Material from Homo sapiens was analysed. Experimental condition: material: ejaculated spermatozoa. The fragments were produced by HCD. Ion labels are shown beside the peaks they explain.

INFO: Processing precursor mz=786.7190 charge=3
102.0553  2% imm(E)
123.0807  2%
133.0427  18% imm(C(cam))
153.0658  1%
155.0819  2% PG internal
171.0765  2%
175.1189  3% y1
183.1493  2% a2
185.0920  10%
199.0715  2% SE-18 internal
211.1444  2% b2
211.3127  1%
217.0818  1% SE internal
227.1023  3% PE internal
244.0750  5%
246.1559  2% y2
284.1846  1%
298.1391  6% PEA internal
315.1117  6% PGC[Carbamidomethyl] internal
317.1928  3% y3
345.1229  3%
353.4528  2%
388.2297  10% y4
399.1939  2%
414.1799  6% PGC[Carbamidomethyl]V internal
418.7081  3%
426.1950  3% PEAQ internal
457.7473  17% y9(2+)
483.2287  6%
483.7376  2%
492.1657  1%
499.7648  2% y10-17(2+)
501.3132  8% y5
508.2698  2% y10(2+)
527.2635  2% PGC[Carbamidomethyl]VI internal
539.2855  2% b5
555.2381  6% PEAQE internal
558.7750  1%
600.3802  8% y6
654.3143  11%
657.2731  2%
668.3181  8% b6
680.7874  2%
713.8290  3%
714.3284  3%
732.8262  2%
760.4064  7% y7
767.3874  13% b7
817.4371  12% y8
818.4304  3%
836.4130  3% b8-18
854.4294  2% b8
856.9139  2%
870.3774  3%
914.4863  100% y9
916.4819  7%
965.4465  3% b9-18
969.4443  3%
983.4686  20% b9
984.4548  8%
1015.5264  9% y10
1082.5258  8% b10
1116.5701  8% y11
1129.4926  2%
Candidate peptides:
  IPEAQEVSEVC[Carbamidomethyl]TTPGC[Carbamidomethyl]VIAAAR, 0.99
Modifications: carbamidomethylation on C11 and carbamidomethylation on C16; Molecular formula: C98H164N28O35S2; Theoretical neutral mass: 2357.1355 Da; Backbone bonds with an ion: 18 of 21; Neutral mass: 2357.135 Da